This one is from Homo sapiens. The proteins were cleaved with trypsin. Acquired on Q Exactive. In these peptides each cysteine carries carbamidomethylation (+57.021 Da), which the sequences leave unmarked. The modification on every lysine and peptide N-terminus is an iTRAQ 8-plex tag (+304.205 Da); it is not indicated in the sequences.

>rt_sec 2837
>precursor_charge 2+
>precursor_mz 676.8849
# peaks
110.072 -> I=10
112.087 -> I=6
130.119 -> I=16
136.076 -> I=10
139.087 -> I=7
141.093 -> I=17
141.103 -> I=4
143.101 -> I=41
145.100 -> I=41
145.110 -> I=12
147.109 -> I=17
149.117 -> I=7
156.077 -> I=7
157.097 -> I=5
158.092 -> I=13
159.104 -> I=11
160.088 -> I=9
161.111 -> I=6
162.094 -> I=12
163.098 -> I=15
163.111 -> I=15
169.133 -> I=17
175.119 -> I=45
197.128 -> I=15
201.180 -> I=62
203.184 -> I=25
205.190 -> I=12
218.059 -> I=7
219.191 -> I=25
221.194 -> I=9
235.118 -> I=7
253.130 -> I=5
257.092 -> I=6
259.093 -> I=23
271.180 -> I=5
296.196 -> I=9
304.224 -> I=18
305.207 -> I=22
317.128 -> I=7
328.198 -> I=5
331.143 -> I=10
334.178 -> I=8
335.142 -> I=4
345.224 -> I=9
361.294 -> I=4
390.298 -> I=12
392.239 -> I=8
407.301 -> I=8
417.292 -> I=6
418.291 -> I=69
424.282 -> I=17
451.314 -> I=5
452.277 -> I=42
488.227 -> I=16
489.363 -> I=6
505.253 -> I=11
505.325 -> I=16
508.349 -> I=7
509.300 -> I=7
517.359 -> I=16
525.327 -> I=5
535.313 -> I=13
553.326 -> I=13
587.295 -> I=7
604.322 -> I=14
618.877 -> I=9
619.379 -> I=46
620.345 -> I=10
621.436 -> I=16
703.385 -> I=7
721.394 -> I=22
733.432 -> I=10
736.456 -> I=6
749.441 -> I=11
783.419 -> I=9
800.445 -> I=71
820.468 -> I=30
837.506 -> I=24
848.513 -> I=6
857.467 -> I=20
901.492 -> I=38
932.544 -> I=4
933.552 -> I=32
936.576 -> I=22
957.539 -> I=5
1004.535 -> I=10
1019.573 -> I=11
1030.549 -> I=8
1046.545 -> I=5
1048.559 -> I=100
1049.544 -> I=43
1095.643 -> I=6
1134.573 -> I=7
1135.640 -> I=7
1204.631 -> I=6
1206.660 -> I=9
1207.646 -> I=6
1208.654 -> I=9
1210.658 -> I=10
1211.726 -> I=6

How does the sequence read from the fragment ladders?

The precursor at m/z 676.8849 with charge 2+ has a neutral mass of 1351.755 Da.

Reading from the C-terminal end, the y series starts at water plus a proton (19.018):
y1 175.119: +156.101 = R
y3 345.224: +170.105 = a gap that could be A + V, or G + L/I
y4 505.253: +160.029 = C(+57.02)
y5 604.322: +99.069 = V
y6 703.385: +99.063 = V
y7 800.445: +97.060 = P
y8 901.492: +101.047 = T
Final y -> MH+: 451.27 = F with the terminal +304.21

The b ions, taken from the N-terminus, build up from a proton (1.007):
b1 452.277: +451.270 = F with the terminal +304.21
b2 553.326: +101.049 = T
b4 749.441: +196.115 = a gap that could be P + V
b5 848.513: +99.072 = V

Result: FTPVVC<170.105>R, incomplete where a mass is shown.

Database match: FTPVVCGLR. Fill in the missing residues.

170.105 = GL (calculated 170.106)
The whole peptide comes to 1351.759 Da, against 1351.755 measured.

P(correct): 99%
Identified fragments:
112.087  R-NH3 immonium
158.092  y1-NH3
175.119  y1
253.130  y4(2+)
271.180  y2-NH3
296.196  internal-PVV
317.128  internal-VCG
328.198  y3-NH3
331.143  internal-CGL
345.224  y3
424.282  a1
452.277  b1
488.227  y4-NH3
505.253  y4
525.327  a2
535.313  b2-H2O
553.326  b2
587.295  y5-NH3
604.322  y5
703.385  y6
749.441  b4
783.419  y7-NH3
800.445  y7
848.513  b5
901.492  y8